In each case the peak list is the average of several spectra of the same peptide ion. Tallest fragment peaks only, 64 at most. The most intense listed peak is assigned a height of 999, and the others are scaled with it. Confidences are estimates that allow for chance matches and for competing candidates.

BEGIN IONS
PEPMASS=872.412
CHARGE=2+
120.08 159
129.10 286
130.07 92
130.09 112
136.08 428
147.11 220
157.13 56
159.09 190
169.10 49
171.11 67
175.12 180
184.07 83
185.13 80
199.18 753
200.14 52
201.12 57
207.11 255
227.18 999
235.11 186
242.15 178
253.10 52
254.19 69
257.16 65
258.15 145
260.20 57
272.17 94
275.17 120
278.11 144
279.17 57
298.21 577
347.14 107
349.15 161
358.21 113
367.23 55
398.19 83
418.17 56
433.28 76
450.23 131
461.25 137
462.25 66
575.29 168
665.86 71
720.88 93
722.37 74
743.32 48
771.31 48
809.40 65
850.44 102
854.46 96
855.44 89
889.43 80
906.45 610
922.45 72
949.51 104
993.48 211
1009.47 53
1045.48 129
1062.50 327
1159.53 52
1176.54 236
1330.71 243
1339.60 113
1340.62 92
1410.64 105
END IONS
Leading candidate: LLAY[Oxidation]NC[Carbamidomethyl]SPSFNWQK
Confidence: high, 99%
Modifications: oxidation on Y4 and carbamidomethylation on C6 | Cleavages seen: 10 of 13 | Protein match: Isocitrate lyase (aceA, P0A9G6) | Location: 313-326 | Taxon: Escherichia coli | Residues the ladder does not order: Y4-C6
Identified fragments: 120.08 imm. F; 129.10 y1-H2O; 130.09 y1-NH3; 136.08 imm. Y; 147.11 y1; 157.13 int. LA-CO; 159.09 imm. W; 185.13 int. LA; 199.18 a2; 207.11 int. SF-CO; 227.18 b2; 235.11 int. SF; 257.16 y2-H2O; 258.15 y2-NH3; 275.17 y2; 298.21 b3; 349.15 int. SFN; 461.25 y3; 462.25 y3 isotope; 575.29 y4; 722.37 y5; 809.40 y6; 906.45 y7; 993.48 y8

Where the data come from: The biological source of the sample is Escherichia coli. Acquired with HCD fragmentation.